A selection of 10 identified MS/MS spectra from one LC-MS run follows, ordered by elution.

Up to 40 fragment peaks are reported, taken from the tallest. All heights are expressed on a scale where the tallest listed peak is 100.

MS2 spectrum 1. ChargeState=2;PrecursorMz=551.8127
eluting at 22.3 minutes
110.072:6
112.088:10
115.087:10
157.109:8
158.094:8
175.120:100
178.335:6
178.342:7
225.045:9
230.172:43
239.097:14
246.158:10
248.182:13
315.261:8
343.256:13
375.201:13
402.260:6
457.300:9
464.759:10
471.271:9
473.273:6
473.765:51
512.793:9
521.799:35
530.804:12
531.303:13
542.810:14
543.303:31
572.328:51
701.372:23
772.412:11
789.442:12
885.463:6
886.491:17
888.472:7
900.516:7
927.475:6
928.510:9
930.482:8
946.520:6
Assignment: (+229.16)-LNDEARR [confident, 99%]
Protein match: Protein FAM3C (FAM3C, Q92520)
Assignments: immonium R-NH3 = 112.088, y1-H2O = 157.109, y1-NH3 = 158.094, y1 = 175.120, cleaved tag = 230.172, a1 = 315.261, b1 = 343.256, y3 = 402.260, b2 = 457.300, b6(2+) = 464.759, y4 = 531.303, precursor-H2O(2+) = 542.810, precursor-NH3(2+) = 543.303, b3 = 572.328, b4 = 701.372, b5 = 772.412, a6 = 900.516, b6 = 928.510

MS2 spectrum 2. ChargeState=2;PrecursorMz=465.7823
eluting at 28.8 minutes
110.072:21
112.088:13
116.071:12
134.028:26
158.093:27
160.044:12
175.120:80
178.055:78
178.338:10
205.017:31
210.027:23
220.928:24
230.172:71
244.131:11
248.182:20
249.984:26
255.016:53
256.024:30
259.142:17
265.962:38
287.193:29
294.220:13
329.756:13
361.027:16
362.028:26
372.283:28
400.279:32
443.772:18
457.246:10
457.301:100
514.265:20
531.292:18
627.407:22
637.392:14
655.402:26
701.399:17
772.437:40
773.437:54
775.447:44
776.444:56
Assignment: (+229.16)-GIGPTTR [confident, 98%]
Protein match: Tenascin-R (TNR, Q92752)
Assignments: immonium R-NH3 = 112.088, y1-NH3 = 158.093, y1 = 175.120, cleaved tag = 230.172, y2-NH3 = 259.142, b1 = 287.193, a2 = 372.283, b2 = 400.279, y4-NH3 = 457.246, b3 = 457.301, y5-NH3 = 514.265, y5 = 531.292, a5 = 627.407, b5-H2O = 637.392, b5 = 655.402

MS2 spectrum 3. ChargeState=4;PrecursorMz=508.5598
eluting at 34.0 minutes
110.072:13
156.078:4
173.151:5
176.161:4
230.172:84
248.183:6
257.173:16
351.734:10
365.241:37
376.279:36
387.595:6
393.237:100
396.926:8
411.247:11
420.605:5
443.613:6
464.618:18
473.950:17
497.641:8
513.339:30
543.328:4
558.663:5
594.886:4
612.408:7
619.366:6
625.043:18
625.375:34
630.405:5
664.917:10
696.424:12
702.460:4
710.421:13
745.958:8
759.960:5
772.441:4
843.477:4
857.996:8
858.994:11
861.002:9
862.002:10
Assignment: (+229.16)-K(+229.16)DK(+229.16)EAC(+57.02)VHK(+229.16) [confident, 99%]
Protein match: Serotransferrin (TF, P02787)
Assignments: immonium H = 110.072, cleaved tag = 230.172, y2(2+) = 257.173, b2(2+) = 351.734, y1 = 376.279, b4(3+) = 396.926, b5(3+) = 420.605, b6(3+) = 473.950, y2 = 513.339, b4(2+) = 594.886, y3 = 612.408, b5(2+) = 630.405, b2 = 702.460, b6(2+) = 710.421, b7(2+) = 759.960, y4 = 772.441, y5 = 843.477

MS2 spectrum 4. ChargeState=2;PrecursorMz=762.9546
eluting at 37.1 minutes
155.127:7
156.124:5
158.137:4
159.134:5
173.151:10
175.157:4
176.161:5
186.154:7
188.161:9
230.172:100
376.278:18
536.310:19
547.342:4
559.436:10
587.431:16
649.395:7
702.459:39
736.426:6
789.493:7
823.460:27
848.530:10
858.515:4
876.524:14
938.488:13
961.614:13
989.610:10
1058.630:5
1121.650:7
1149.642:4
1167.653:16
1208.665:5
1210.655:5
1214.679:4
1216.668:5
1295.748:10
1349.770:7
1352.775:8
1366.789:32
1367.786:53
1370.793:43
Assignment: (+229.16)-K(+229.16)DSSLC(+57.02)K(+229.16) [confident, 99%]
Protein match: Serotransferrin (TF, P02787)
Assignments: cleaved tag = 230.172, y1 = 376.278, y2 = 536.310, a1 = 559.436, b1 = 587.431, y3 = 649.395, b2 = 702.459, y4 = 736.426, b3 = 789.493, y5 = 823.460, a4 = 848.530, b4-H2O = 858.515, b4 = 876.524, y6 = 938.488, a5 = 961.614, b5 = 989.610, a6 = 1121.650, b6 = 1149.642

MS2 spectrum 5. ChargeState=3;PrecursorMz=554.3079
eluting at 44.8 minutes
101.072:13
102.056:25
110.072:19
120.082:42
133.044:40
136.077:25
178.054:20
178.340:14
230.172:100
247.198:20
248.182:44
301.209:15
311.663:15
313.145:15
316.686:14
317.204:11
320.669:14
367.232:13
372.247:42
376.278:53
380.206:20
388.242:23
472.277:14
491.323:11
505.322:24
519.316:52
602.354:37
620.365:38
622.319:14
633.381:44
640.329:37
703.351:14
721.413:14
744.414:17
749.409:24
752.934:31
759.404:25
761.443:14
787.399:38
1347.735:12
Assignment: (+229.16)-HEGSFIQGAEK(+229.16) [confident, 99%]
Protein match: Complement component C6 (C6, P13671)
Assignments: immonium Q = 101.072, immonium E = 102.056, immonium H = 110.072, immonium F = 120.082, cleaved tag = 230.172, b4-H2O(2+) = 311.663, b4(2+) = 320.669, b1 = 367.232, y1 = 376.278, y2 = 505.322, b4-H2O = 622.319, y4 = 633.381, b4 = 640.329, y5-NH3 = 744.414, a5 = 759.404, y5 = 761.443, b5 = 787.399

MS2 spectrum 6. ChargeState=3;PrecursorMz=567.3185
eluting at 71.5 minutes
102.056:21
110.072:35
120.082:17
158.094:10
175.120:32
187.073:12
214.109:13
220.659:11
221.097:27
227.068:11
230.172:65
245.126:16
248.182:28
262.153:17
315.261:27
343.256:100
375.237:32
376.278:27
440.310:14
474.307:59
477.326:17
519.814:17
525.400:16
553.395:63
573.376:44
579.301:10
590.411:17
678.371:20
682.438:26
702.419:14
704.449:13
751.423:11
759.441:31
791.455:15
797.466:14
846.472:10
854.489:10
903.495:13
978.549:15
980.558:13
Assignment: (+229.16)-IPIEDGSGEVVLSR [confident, 99%]
Protein match: Complement C3 (C3, P01024)
Assignments: immonium E = 102.056, y1-NH3 = 158.094, y1 = 175.120, internal GE = 187.073, cleaved tag = 230.172, y2-NH3 = 245.126, y2 = 262.153, a1 = 315.261, b1 = 343.256, y3 = 375.237, b2 = 440.310, y4 = 474.307, a3 = 525.400, b3 = 553.395, y5 = 573.376, b4 = 682.438, y6 = 702.419, y7 = 759.441, b5 = 797.466, y8 = 846.472, b6 = 854.489, y9 = 903.495

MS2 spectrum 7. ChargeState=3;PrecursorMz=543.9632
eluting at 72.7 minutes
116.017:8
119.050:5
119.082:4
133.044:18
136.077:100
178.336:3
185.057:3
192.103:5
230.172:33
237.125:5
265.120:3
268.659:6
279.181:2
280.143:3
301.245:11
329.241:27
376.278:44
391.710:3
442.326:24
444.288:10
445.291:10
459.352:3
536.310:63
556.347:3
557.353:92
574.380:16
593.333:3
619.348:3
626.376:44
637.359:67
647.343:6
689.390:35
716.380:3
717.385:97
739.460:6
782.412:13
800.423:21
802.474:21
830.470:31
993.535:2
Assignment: (+229.16)-VIDC(+57.02)LYTC(+57.02)K(+229.16) [confident, 99%]
Assignments: immonium C(cam) = 133.044, immonium Y = 136.077, cleaved tag = 230.172, internal YT-CO = 237.125, internal YT = 265.120, y2(2+) = 268.659, a1 = 301.245, b1 = 329.241, y1 = 376.278, y4-H2O(2+) = 391.710, b2 = 442.326, y2 = 536.310, b3 = 557.353, y3-H2O = 619.348, y3 = 637.359, a4 = 689.390, b4 = 717.385, y4-H2O = 782.412, y4 = 800.423, a5 = 802.474, b5 = 830.470, b6 = 993.535

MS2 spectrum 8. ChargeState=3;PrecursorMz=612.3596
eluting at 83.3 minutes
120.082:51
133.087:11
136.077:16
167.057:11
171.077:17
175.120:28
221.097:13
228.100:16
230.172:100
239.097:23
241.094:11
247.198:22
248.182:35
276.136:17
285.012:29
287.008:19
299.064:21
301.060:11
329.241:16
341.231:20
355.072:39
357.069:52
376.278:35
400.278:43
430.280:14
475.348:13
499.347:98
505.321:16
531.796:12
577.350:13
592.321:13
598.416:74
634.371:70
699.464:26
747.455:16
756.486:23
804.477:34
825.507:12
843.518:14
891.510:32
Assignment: (+229.16)-VAVVTGSTSGIGFAIAR [confident, 99%]
Protein match: Dehydrogenase/reductase SDR family member 2, mitochondrial (DHRS2, Q13268)
Assignments: immonium F = 120.082, y1 = 175.120, cleaved tag = 230.172, internal GFA = 276.136, b1 = 329.241, y3-H2O = 341.231, b2 = 400.278, y4 = 430.280, b3 = 499.347, y5 = 577.350, b4 = 598.416, y6 = 634.371, b5 = 699.464, y7 = 747.455, b6 = 756.486, y8 = 804.477, b7-H2O = 825.507, b7 = 843.518, y9 = 891.510

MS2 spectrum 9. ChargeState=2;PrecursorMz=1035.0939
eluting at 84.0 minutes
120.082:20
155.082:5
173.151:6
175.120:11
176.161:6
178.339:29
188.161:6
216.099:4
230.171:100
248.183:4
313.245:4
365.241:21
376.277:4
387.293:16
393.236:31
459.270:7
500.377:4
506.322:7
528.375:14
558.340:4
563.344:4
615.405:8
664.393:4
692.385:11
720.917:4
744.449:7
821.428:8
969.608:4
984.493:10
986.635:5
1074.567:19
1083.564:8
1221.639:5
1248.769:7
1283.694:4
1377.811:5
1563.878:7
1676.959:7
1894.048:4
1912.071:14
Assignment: (+229.16)-YLGEEYVK(+229.16)AVGNLR [confident, 99%]
Protein match: Serotransferrin (TF, P02787)
Assignments: y1 = 175.120, cleaved tag = 230.171, a1 = 365.241, b1 = 393.236, y4 = 459.270, b2 = 506.322, internal VK(+229.16)A = 528.375, y5 = 558.340, b3 = 563.344, a4 = 664.393, b4 = 692.385, b8(2+) = 720.917, b5 = 821.428, y7-NH3 = 969.608, b6 = 984.493, y7 = 986.635, b7 = 1083.564, y9 = 1248.769, y10 = 1377.811, y12 = 1563.878, y13 = 1676.959

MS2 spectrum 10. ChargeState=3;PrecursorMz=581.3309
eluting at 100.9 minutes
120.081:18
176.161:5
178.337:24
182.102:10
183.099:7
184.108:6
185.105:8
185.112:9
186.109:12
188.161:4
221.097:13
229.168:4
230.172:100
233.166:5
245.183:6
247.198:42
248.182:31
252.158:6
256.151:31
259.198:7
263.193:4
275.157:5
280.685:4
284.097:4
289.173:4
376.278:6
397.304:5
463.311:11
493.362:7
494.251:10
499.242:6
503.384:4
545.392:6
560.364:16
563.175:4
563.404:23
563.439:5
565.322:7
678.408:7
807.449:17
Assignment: (+229.16)-TFSLEFLDPSK(+229.16) [confident, 99%]
Assignments: immonium F = 120.081, cleaved tag = 230.172, y3(2+) = 280.685, y1 = 376.278, y2 = 463.311, y3 = 560.364, b3 = 565.322, b4 = 678.408, b5 = 807.449

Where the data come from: Organisms in this study: Homo sapiens and Rattus norvegicus. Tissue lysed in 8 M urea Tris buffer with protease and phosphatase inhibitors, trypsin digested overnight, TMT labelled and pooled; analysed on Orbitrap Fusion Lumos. Proteins were cut into peptides with trypsin. Instrument: Orbitrap Fusion Lumos (fragmentation by HCD).